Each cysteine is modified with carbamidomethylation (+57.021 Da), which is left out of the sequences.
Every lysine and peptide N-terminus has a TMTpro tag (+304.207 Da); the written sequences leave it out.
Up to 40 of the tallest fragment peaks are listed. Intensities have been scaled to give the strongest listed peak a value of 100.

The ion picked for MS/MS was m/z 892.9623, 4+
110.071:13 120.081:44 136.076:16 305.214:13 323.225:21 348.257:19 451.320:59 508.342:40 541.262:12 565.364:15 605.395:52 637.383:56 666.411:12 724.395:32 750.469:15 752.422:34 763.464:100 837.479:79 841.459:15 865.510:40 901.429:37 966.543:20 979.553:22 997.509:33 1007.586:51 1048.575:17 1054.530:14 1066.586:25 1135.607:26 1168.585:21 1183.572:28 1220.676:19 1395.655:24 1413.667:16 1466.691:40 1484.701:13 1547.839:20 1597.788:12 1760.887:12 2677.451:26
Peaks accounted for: y1 = 451.320; y2 = 565.364; y3 = 666.411; y4 = 763.464; y6 = 1007.586; y12 = 1547.839; b5 = 752.422; b6 = 865.510; b7 = 979.553; b8 = 1066.586; b8-H2O = 1048.575; b9-H2O = 1135.607; int. PGSLGE = 541.262; immonium F = 120.081; cleaved tag = 305.214
Best candidate: SVFGGLNSSFSTFPMASPGSLGEPFPTNK [probable]
Modified residues: only the fixed ones
Chemical formula: C150[13C]14H248N34[15N]4O48S
Calculated mass: 3567.8205 Da
Mass error: -0.1 ppm
Explained intensity: 42%
Backbone bonds with an ion: 10 of 28
Source protein: Germinal-center associated nuclear protein (Mcm3ap, A6JKD0)
Position in protein: 237-265
Taxon: Rattus norvegicus
Neutral mass: 3567.820 Da

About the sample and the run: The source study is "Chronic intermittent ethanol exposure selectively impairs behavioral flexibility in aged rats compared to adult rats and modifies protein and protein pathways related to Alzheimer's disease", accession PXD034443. Organism(s): Rattus norvegicus. Sample conditions: material: hippocampus; time: aged (70 weeks old at start); tmt mix: ethanol gavage and water gavage rats; fraction: 18. Proteins were digested with trypsin. Instrument = Q Exactive HF.